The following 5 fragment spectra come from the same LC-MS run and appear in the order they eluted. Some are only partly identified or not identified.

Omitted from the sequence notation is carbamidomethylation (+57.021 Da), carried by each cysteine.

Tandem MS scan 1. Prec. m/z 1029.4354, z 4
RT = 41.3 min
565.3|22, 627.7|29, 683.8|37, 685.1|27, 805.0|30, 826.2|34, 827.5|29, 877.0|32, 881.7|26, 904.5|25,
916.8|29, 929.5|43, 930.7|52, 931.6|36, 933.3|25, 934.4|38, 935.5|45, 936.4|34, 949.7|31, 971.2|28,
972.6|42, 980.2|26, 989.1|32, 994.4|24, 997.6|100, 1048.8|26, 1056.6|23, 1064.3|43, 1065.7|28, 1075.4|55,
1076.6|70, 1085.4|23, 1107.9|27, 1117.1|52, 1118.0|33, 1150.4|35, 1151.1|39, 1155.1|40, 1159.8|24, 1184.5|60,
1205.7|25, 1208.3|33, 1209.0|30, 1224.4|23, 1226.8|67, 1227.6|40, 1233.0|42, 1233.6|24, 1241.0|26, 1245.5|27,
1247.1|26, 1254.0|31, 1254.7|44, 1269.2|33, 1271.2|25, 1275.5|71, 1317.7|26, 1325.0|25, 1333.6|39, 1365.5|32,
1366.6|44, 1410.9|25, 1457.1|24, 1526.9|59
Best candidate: KYSDASDCHGEDSQAFCEKFSGQLNSHGCFYQQVK, fairly high, 90%
What each peak is: 565.3 = b5+, 805.0 = y13++, 877.0 = y15++, 916.8 = b24+++, 972.6 = y7+, 980.2 = b17++, 1048.8 = b28+++, 1064.3 = b9+, 1117.1 = y28+++, 1151.1 = b30+++, 1184.5 = y30+++, 1233.0 = y20++, 1254.0 = b22++, 1275.5 = y33+++, 1365.5 = b12+

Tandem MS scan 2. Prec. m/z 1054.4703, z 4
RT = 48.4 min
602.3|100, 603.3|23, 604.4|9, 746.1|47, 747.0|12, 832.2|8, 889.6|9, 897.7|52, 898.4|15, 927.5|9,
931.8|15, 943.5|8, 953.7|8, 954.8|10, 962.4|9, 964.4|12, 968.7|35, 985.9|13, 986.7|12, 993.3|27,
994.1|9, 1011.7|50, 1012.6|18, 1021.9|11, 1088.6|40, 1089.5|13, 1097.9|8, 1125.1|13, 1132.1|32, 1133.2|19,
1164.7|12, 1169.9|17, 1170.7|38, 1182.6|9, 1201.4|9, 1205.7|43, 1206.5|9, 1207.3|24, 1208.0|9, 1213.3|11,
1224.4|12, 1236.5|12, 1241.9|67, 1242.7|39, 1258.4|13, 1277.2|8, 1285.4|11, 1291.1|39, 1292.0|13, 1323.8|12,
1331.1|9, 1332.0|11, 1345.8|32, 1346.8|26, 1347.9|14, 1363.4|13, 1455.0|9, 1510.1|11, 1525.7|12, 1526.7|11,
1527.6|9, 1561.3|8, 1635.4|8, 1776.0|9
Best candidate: MDVFSQNMFCAGHPSLKQDACQGDSGGVFAVRDPNTDR, fairly high, 90%
What each peak is: 602.3 = y5+, 603.3 = y5+ iso1, 746.1 = y14++, 897.7 = y25+++, 962.4 = y27+++, 1011.7 = y19++, 1088.6 = b19-H2O++ or y30+++, 1097.9 = b19++, 1132.1 = y31+++, 1205.7 = b33+++, 1213.3 = b21++, 1241.9 = y34+++, 1277.2 = b22++, 1323.8 = y36+++, 1345.8 = y25++, 1363.4 = b24++, 1525.7 = b13+, 1526.7 = b13+ iso1

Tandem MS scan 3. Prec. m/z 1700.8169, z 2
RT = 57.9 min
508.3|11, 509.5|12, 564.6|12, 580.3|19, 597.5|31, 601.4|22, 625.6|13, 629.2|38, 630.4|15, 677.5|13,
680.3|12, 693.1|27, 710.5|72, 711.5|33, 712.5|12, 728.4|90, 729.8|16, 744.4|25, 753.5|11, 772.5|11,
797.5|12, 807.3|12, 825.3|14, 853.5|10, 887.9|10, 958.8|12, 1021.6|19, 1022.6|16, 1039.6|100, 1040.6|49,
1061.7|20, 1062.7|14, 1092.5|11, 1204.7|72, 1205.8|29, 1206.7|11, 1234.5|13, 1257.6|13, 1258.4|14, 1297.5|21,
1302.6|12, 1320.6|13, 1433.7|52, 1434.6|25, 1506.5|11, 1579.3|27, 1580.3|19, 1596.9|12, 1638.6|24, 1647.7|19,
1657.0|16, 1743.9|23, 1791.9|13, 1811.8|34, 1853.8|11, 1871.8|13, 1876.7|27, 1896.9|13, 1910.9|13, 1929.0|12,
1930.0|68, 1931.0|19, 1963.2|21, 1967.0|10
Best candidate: IEGSDKVPVDPATYGQFYGGDSYIILYNYR, fairly high, 85%
What each peak is: 710.5 = y5-H2O+, 711.5 = y5-H2O+ iso1, 728.4 = y5+, 1204.7 = y9+, 1205.8 = y9+ iso1, 1302.6 = y10-NH3+, 1433.7 = y12+, 1434.6 = y12+ iso1, 1596.9 = y13+, 1743.9 = y14+, 1929.0 = y16+

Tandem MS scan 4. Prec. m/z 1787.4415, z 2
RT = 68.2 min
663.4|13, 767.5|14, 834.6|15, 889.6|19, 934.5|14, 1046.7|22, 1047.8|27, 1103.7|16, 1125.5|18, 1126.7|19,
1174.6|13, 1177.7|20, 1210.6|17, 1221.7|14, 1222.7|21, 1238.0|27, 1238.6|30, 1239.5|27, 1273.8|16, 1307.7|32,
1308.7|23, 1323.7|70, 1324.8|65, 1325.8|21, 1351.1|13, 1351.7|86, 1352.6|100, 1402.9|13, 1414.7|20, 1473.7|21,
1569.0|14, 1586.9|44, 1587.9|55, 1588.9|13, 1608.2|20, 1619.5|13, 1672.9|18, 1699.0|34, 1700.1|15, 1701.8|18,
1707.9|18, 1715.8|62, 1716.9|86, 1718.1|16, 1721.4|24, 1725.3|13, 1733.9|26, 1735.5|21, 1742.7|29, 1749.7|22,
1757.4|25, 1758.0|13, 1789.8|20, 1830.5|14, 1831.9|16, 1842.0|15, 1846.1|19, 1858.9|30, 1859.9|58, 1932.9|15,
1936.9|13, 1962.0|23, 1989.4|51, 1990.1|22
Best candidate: SGNTFRPEVHLLPPPSEELALNELVTLTCLAR, fairly high, 90%
What each peak is: 663.4 = b6+, 834.6 = y7+, 889.6 = b8+, 1046.7 = y9+, 1125.5 = b10+, 1210.6 = a11+, 1221.7 = b11-NH3+, 1238.6 = b11+, 1239.5 = b11+ iso1, 1323.7 = a12+, 1351.7 = b12+, 1402.9 = y12+, 1473.7 = y13+, 1586.9 = y14+, 1587.9 = y14+ iso1, 1715.8 = y15+, 1842.0 = b17-NH3+, 1858.9 = b17+

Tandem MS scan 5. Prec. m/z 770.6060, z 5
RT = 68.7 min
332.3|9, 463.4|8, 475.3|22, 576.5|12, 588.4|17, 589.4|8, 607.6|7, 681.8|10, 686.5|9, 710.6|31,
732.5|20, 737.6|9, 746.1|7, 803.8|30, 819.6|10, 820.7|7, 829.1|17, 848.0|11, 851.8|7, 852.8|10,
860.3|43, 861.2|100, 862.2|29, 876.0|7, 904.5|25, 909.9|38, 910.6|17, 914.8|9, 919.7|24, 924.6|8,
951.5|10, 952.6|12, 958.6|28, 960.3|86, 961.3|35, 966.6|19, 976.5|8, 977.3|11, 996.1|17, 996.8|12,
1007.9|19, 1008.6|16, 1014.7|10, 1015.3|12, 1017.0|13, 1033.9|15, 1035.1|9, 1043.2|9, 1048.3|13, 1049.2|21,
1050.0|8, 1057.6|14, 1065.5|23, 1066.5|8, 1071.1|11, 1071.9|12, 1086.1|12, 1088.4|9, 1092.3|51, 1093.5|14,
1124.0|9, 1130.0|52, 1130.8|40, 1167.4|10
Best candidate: HVIILMTDGLHNM[+15.9949]GGDPITVIDEIRDLLYIGKDR, medium, 75%; else HVIILM[+15.9949]TDGLHNMGGDPITVIDEIRDLLYIGKDR, very low, 25%
These differ only in where the modification sits.
What each peak is for the leading candidate: 332.3 = b3-H2O+, 463.4 = b4+, 475.3 = y4+, 576.5 = b5+, 588.4 = y5+, 589.4 = y5+ iso1, 710.6 = y18+++, 746.1 = y12++, 803.8 = b15++ or y13++, 860.3 = y14++, 861.2 = b16++, 909.9 = b17++ or y15++, 960.3 = y16++, 976.5 = y26+++, 996.1 = b27+++, 1014.7 = y27+++, 1092.3 = y9+ or y29+++, 1130.0 = y30+++

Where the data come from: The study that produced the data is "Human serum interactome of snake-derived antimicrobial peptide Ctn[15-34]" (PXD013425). organism=Homo sapiens. Proteins were subjected to digestion with trypsin. MS2 spectra: CID, acquired on LTQ Orbitrap Velos. Fragment tolerance: 0.5 m/z.